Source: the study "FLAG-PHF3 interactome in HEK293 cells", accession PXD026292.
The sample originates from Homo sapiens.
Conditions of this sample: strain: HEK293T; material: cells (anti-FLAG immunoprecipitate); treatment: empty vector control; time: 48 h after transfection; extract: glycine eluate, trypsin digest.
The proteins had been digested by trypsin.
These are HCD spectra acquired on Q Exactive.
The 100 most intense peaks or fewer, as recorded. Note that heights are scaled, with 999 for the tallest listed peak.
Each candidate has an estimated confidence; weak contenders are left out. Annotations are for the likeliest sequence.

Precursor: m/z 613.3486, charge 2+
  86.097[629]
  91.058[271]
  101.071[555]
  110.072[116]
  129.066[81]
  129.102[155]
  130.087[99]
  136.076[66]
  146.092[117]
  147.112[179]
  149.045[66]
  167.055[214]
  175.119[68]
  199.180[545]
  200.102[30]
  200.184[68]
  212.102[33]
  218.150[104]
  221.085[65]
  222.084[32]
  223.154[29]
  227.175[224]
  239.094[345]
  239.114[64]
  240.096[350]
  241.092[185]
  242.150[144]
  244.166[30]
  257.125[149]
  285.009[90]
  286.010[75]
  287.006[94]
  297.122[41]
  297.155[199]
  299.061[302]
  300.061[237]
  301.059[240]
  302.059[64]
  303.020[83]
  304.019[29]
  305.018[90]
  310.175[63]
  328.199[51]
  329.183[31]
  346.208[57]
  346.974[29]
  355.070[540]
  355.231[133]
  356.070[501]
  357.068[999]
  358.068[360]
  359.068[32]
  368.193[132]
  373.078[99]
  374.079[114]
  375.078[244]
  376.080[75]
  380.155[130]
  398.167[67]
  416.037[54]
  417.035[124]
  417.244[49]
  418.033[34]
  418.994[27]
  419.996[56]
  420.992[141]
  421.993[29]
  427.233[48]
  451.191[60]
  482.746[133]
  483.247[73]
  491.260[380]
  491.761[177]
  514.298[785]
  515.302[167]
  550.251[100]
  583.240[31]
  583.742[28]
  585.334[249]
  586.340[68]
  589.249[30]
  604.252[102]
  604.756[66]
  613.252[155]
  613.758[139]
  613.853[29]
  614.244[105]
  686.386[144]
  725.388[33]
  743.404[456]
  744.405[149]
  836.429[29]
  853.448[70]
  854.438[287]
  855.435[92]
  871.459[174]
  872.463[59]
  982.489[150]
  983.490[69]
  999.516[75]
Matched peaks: y(5) = 514.298; imm L/I = 86.097; imm Q = 101.071; a(2) = 199.180; y(8) = 743.404; y(10)-H2O++ = 491.260; y(9)-NH3 = 854.438; y(6) = 585.334; b(2) = 227.175; int(PAQ) = 297.155; y(1) = 147.112; y(10)-H2O++ isotope = 491.761; y(9) = 871.459; y(5) isotope = 515.302; y(1)-H2O = 129.102; y(10)-NH3 = 982.489; y(8) isotope = 744.405; y(7) = 686.386; b(3) = 355.231; int(APAQ) = 368.193; y(2) = 218.150; y(1)-NH3 = 130.087; y(9)-NH3 isotope = 855.435; y(10) = 999.516; y(9)-H2O = 853.448; y(10)-NH3 isotope = 983.490; y(6) isotope = 586.340; a(2) isotope = 200.184; y(9) isotope = 872.463; y(3) = 346.208; y(3)-H2O = 328.199; y(4) = 417.244; y(9)-H2O++ = 427.233; y(8)-H2O = 725.388; y(3)-NH3 = 329.183
Peptide: LLQQGTAPAQAK - confident, 99%
Modified residues: none; Formula: C53H92N16O17; Calculated mass: 1224.6826 Da; Precursor error: +0.0 ppm; Intensity explained: 44%; Bonds covered: 10 of 11; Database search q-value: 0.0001; Taxon: Homo sapiens; Neutral mass: 1224.683 Da